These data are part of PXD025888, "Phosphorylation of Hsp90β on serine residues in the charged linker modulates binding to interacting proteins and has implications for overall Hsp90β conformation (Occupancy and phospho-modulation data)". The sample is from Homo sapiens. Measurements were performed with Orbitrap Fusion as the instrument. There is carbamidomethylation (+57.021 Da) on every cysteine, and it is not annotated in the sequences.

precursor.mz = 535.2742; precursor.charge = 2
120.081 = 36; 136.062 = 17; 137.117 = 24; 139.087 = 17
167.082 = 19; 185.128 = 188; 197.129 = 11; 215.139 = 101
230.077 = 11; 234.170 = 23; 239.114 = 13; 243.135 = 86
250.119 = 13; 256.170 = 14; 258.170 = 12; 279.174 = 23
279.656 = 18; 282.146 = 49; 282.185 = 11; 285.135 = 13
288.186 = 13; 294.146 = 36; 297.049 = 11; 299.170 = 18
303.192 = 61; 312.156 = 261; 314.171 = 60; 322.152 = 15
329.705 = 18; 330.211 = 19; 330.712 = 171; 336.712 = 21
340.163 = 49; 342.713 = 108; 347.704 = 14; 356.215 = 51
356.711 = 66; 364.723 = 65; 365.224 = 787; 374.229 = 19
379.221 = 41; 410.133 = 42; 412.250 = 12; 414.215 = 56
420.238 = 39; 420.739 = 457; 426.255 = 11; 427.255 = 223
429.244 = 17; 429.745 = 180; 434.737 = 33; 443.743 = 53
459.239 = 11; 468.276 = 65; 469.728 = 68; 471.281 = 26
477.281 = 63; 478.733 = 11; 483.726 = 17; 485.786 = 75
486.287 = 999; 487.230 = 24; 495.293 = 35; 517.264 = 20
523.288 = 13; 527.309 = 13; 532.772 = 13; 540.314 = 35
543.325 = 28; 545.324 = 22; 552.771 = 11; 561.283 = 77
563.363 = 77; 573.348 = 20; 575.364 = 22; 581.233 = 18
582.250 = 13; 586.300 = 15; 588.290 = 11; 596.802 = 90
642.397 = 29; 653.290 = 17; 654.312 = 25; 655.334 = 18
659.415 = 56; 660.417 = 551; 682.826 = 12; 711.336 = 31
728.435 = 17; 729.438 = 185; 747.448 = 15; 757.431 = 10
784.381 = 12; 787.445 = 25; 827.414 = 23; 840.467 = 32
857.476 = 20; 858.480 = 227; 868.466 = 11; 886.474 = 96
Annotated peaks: y1 185.128; y2 314.171; y3 427.255; y4 563.363; y4^2+ 282.185; y5 660.417; y5^2+ 330.712; y6 827.414; y6^2+ 414.215; y7^2+ 478.733; b2 243.135; b3 410.133; b5^2+ 322.152; y6-H3PO4 729.438; y6-H3PO4^2+ 365.224; y7-H3PO4 858.480; y7-H3PO4^2+ 429.745; y7-H2O^2+ 469.728; b3-H3PO4 312.156; b5-H3PO4 545.324; b6-H3PO4^2+ 329.705; b7-H3PO4 787.445; a2 215.139; p-H3PO4^2+ 486.287; internal PK(+8) 234.170; internal ES(ph) 297.049
Peptide: IES(ph)PK(+8)LER(+10), probability 99%
Elemental formula: C30[13C]12H75N6[15N]6O17P
Theoretical neutral mass: 1068.5335 Da
Bonds covered: 7 of 7
From protein: Heat shock protein 105 kDa (HSPH1, Q92598)
Position in protein: 807-814
Organism: Homo sapiens
Order not shown by the fragments: none